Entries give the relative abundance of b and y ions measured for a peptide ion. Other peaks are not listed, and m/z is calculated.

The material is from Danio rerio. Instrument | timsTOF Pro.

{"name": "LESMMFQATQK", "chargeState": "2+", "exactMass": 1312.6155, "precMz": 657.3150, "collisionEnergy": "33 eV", "mzs": [243.134, 275.171, 330.166, 376.219, 447.256, 461.206, 575.315, 592.247, 722.383, 739.315, 853.424, 984.464, 1071.496, 1200.539], "intensities": [39, 20, 62, 46, 57, 16, 73, 7, 100, 7, 47, 15, 89, 9], "assignment": ["b2", "y2", "b3", "y3", "y4", "b4", "y5", "b5", "y6", "b6", "y7", "y8", "y9", "y10"]}

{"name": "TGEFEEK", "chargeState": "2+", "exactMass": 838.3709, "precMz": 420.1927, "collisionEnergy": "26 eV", "mzs": [276.155, 288.119, 405.198, 435.187, 552.266, 564.230, 681.309, 738.330], "intensities": [25, 39, 34, 8, 100, 8, 39, 56], "assignment": ["y2", "b3", "y3", "b4", "y4", "b5", "y5", "y6"]}

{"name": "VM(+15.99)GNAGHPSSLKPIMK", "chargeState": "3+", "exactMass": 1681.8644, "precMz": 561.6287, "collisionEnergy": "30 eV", "mzs": [278.153, 304.133, 391.237, 408.754, 488.290, 500.797, 534.251, 546.234, 569.326, 597.837, 598.298, 616.385, 633.355, 683.293, 690.377, 703.366, 718.888, 729.469, 792.405, 816.501, 903.533, 1000.586], "intensities": [12, 9, 62, 63, 81, 63, 12, 37, 55, 38, 22, 36, 91, 23, 90, 39, 71, 39, 100, 60, 9, 20], "assignment": ["y2", "b3", "y3", "y7²⁺", "y4", "y9²⁺", "b11²⁺", "b6", "y10²⁺", "y11²⁺", "b12²⁺", "y5", "y12²⁺", "b7", "y13²⁺", "b14²⁺", "y14²⁺", "y6", "y15²⁺", "y7", "y8", "y9"]}

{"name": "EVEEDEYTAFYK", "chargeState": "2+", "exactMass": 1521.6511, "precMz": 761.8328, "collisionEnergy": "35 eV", "mzs": [310.176, 358.161, 457.245, 487.203, 528.282, 602.230, 629.329, 731.273, 792.393, 894.336, 921.435, 1036.462, 1165.505, 1294.547], "intensities": [13, 29, 100, 13, 81, 41, 88, 77, 53, 47, 27, 49, 59, 46], "assignment": ["y2", "b3", "y3", "b4", "y4", "b5", "y5", "b6", "y6", "b7", "y7", "y8", "y9", "y10"]}

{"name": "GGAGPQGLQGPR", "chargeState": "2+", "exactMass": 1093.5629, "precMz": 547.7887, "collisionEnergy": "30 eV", "mzs": [243.109, 272.172, 329.193, 340.162, 457.252, 468.220, 525.242, 570.336, 627.357, 638.326, 755.416, 766.384, 852.469, 909.490, 980.527], "intensities": [14, 4, 15, 32, 37, 9, 11, 52, 100, 5, 43, 17, 22, 22, 18], "assignment": ["b4", "y2", "y3", "b5", "y4", "b6", "b7", "y5", "y6", "b8", "y7", "b9", "y8", "y9", "y10"]}

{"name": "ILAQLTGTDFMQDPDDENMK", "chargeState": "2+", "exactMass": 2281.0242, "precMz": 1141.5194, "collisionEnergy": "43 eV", "mzs": [227.175, 278.153, 298.213, 392.196, 426.271, 521.239, 539.355, 636.266, 640.403, 697.424, 751.293, 798.472, 848.345, 913.499, 963.372, 1060.567, 1091.431, 1191.608, 1319.666, 1369.540, 1434.693, 1484.567, 1642.636], "intensities": [43, 57, 47, 53, 100, 32, 80, 40, 49, 34, 25, 45, 64, 38, 89, 11, 45, 37, 29, 26, 22, 28, 11], "assignment": ["b2", "y2", "b3", "y3", "b4", "y4", "b5", "y5", "b6", "b7", "y6", "b8", "y7", "b9", "y8", "b10", "y9", "b11", "b12", "y11", "b13", "y12", "y14"]}

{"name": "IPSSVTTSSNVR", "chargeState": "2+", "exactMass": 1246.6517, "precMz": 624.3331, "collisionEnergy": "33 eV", "mzs": [211.144, 298.176, 385.208, 388.230, 475.262, 484.277, 562.294, 585.324, 663.342, 686.372, 764.390, 860.436, 863.458, 950.490, 1037.522, 1134.575], "intensities": [8, 20, 58, 49, 27, 53, 96, 21, 76, 9, 46, 52, 35, 35, 100, 36], "assignment": ["b2", "b3", "b4", "y3", "y4", "b5", "y5", "b6", "y6", "b7", "y7", "b9", "y8", "y9", "y10", "y11"]}

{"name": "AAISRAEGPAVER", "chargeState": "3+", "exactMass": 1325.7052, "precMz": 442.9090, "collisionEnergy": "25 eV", "mzs": [202.119, 286.164, 304.162, 403.230, 474.267, 492.765, 499.299, 536.281, 570.336, 571.320, 592.823, 628.341, 699.378, 756.400, 757.384, 828.421, 853.453, 924.490], "intensities": [29, 39, 14, 31, 15, 27, 12, 64, 21, 16, 100, 25, 20, 22, 17, 17, 10, 4], "assignment": ["y3²⁺", "y5²⁺", "y2", "y3", "y4", "y9²⁺", "b5", "y10²⁺", "b6", "y5", "y11²⁺", "y6", "b7", "b8", "y7", "y8", "b9", "b10"]}

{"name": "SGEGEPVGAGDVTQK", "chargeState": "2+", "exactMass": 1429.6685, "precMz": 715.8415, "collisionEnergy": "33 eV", "mzs": [274.103, 275.171, 331.125, 376.219, 460.167, 475.287, 557.220, 647.336, 656.289, 713.310, 718.373, 775.394, 784.347, 841.369, 874.463, 971.516, 1055.464, 1100.558, 1157.580], "intensities": [46, 8, 74, 25, 100, 17, 19, 41, 20, 25, 34, 37, 8, 7, 39, 44, 21, 44, 23], "assignment": ["b3", "y2", "b4", "y3", "b5", "y4", "b6", "y6", "b7", "b8", "y7", "y8", "b9", "b10", "y9", "y10", "b12", "y11", "y12"]}

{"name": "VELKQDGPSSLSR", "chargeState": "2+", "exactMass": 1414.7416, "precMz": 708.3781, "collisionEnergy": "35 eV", "mzs": [229.118, 262.151, 342.202, 375.235, 462.267, 470.297, 549.299, 598.356, 646.352, 703.373, 713.383, 770.404, 818.400, 867.457, 946.459, 954.489, 1041.521, 1074.554, 1187.638], "intensities": [65, 39, 18, 8, 23, 45, 12, 32, 45, 100, 50, 20, 15, 7, 43, 17, 33, 14, 24], "assignment": ["b2", "y2", "b3", "y3", "y4", "b4", "y5", "b5", "y6", "y7", "b6", "b7", "y8", "b8", "y9", "b9", "b10", "y10", "y11"]}

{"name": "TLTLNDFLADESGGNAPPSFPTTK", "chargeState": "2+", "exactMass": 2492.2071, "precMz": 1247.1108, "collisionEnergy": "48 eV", "mzs": [316.187, 349.208, 429.271, 446.261, 543.314, 593.329, 658.341, 680.361, 777.414, 805.409, 874.467, 918.493, 945.504, 989.530, 1059.547, 1104.557, 1116.568, 1173.590, 1233.600, 1260.622, 1320.632, 1377.653, 1434.675, 1504.691, 1548.718, 1575.729, 1688.813], "intensities": [15, 12, 13, 100, 8, 15, 9, 3, 13, 6, 96, 6, 16, 11, 3, 12, 6, 18, 6, 6, 3, 3, 11, 5, 3, 6, 6], "assignment": ["b3", "y3", "b4", "y4", "b5", "y5", "b6", "y6", "y7", "b7", "y8", "b8", "y9", "b9", "y10", "b10", "y11", "y12", "b11", "y13", "b12", "b13", "b14", "y15", "b15", "y16", "y17"]}

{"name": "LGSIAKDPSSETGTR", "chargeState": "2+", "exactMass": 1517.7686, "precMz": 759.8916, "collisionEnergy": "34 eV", "mzs": [258.145, 442.266, 570.361, 650.310, 685.388, 834.395, 949.422, 1077.517, 1085.547, 1148.554], "intensities": [100, 37, 47, 43, 34, 22, 30, 13, 10, 10], "assignment": ["b3", "b5", "b6", "y6", "b7", "y8", "y9", "y10", "b11", "y11"]}

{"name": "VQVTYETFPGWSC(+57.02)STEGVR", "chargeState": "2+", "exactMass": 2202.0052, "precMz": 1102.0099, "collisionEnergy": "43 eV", "mzs": [228.134, 274.187, 327.203, 331.209, 428.250, 460.251, 591.314, 648.331, 720.356, 821.404, 895.394, 968.472, 1065.525, 1081.473, 1138.495, 1235.547, 1308.626, 1382.616], "intensities": [74, 29, 66, 26, 57, 23, 14, 100, 79, 46, 44, 61, 39, 31, 46, 27, 96, 16], "assignment": ["b2", "y2", "b3", "y3", "b4", "y4", "b5", "y6", "b6", "b7", "y8", "b8", "b9", "y9", "y10", "y11", "b11", "y12"]}

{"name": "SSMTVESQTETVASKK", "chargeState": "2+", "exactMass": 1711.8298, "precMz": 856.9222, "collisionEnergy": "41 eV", "mzs": [306.112, 362.240, 407.159, 433.277, 506.228, 532.345, 633.393, 635.271, 722.303, 762.436, 863.483, 951.409, 991.542, 1078.574, 1207.616], "intensities": [100, 62, 85, 43, 21, 62, 26, 68, 19, 26, 47, 21, 57, 70, 19], "assignment": ["b3", "y3", "b4", "y4", "b5", "y5", "y6", "b6", "b7", "y7", "y8", "b9", "y9", "y10", "y11"]}